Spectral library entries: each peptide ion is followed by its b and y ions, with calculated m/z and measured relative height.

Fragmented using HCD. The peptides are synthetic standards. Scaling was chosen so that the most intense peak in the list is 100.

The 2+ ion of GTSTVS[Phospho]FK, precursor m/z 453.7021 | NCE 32
147.113; 100 (y1)
159.076; 97 (b2)
294.181; 42 (y2)
461.180; 27 (y3)
560.248; 11 (y4)
661.296; 15 (y5)
748.328; 46 (y6)

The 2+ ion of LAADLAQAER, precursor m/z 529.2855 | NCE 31
175.119; 32 (y1)
185.128; 79 (b2)
256.166; 14 (b3)
304.162; 11 (y2)
344.193; 5 (y6++)
371.193; 40 (b4)
375.199; 15 (y3)
401.706; 3 (y7++)
437.225; 3 (y8++)
472.743; 3 (y9++)
484.277; 7 (b5)
503.257; 30 (y4)
555.314; 3 (b6)
574.294; 65 (y5)
687.378; 39 (y6)
802.405; 49 (y7)
873.442; 100 (y8)
944.480; 31 (y9)

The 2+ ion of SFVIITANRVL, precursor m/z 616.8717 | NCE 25
132.102; 2 (y1)
231.170; 5 (y2)
235.108; 59 (b2)
334.176; 90 (b3)
387.271; 3 (y3)
393.745; 3 (y7++)
447.260; 53 (b4)
450.287; 4 (y8++)
499.821; 3 (y9++)
501.314; 18 (y4)
501.790; 18 (b9++)
551.324; 2 (b10++)
560.344; 14 (b5)
572.352; 36 (y5)
573.356; 9 (y10++)
661.392; 6 (b6)
673.399; 100 (y6)
786.483; 98 (y7)
899.567; 63 (y8)
998.636; 18 (y9)
1002.573; 11 (b9)
1101.641; 3 (b10)

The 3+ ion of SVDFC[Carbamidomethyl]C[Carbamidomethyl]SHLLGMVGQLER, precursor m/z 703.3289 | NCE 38
175.119; 41 (y1)
187.108; 55 (b2)
302.135; 28 (b3)
304.162; 8 (y2)
417.246; 10 (y3)
545.304; 7 (y4)
602.326; 59 (y5)
626.845; 9 (y11++)
701.394; 29 (y6)
750.377; 5 (y13++)
830.392; 8 (y14++)
832.435; 16 (y7)
889.456; 100 (y8)
903.926; 5 (y15++)
961.440; 8 (y16++)
1002.540; 93 (y9)
1115.624; 47 (y10)
1252.683; 17 (y11)
1339.715; 12 (y12)
1499.746; 2 (y13)

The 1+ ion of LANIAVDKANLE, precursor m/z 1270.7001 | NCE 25
299.171; 12 (b3)
412.255; 11 (b4)
483.293; 29 (b5)
574.320; 37 (y5)
582.361; 23 (b6)
689.346; 58 (y6)
697.388; 16 (b7)
788.415; 25 (y7)
825.483; 25 (b8)
859.452; 20 (y8)
896.520; 85 (b9)
972.536; 6 (y9)
1010.563; 54 (b10)
1086.579; 8 (y10)
1123.647; 100 (b11)

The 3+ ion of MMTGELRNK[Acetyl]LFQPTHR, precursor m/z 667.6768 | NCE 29
175.119; 4 (y1)
255.643; 1 (y4++)
263.088; 7 (b2)
364.136; 1 (b3)
510.278; 13 (y4)
552.270; 4 (b9++)
608.812; 1 (b10++)
638.337; 6 (y5)
669.873; 1 (y10++)
726.415; 8 (y11++)
785.405; 8 (y6)
790.936; 4 (y12++)
819.447; 22 (y13++)
869.971; 100 (y14++)
898.489; 2 (y7)
935.491; 26 (y15++)
1103.534; 1 (b9)

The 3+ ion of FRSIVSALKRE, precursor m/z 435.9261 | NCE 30
148.060; 28 (y1)
273.174; 18 (y4++)
304.162; 12 (y2)
308.692; 18 (y5++)
345.700; 9 (b6++)
352.208; 30 (y6++)
381.219; 4 (b7++)
391.209; 11 (b3)
401.743; 4 (y7++)
432.257; 65 (y3)
501.801; 5 (y9++)
504.293; 100 (b4)
545.341; 56 (y4)
603.361; 37 (b5)
616.378; 47 (y5)
690.393; 19 (b6)
703.410; 81 (y6)
761.430; 26 (b7)
802.478; 5 (y7)
874.515; 4 (b8)

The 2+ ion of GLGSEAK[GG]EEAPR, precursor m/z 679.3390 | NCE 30
171.113; 28 (b2)
175.119; 11 (y1)
228.134; 17 (b3)
272.172; 69 (y2)
315.166; 9 (b4)
343.209; 49 (y3)
422.220; 9 (y6++)
444.209; 8 (b5)
457.738; 18 (y7++)
472.251; 41 (y4)
515.246; 8 (b6)
522.259; 6 (y8++)
565.775; 36 (y9++)
594.286; 56 (y10++)
601.294; 82 (y5)
650.828; 20 (y11++)
757.384; 14 (b7)
843.432; 85 (y6)
886.427; 9 (b8)
914.469; 100 (y7)
1015.469; 7 (b9)
1043.512; 54 (y8)
1086.506; 15 (b10)
1130.544; 18 (y9)
1187.565; 71 (y10)

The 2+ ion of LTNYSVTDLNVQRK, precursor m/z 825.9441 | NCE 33
147.113; 1 (y1)
215.139; 13 (b2)
303.214; 7 (y2)
329.182; 22 (b3)
431.272; 12 (y3)
487.275; 4 (y8++)
492.245; 9 (b4)
530.341; 8 (y4)
536.809; 4 (y9++)
579.277; 5 (b5)
580.325; 11 (y10++)
644.384; 18 (y5)
661.857; 14 (y11++)
678.346; 3 (b6)
718.878; 22 (y12++)
757.468; 48 (y6)
769.402; 16 (y13++)
872.495; 32 (y7)
894.420; 2 (b8)
973.543; 100 (y8)
1072.611; 50 (y9)
1159.643; 98 (y10)
1322.706; 27 (y11)
1436.749; 19 (y12)
1537.797; 2 (y13)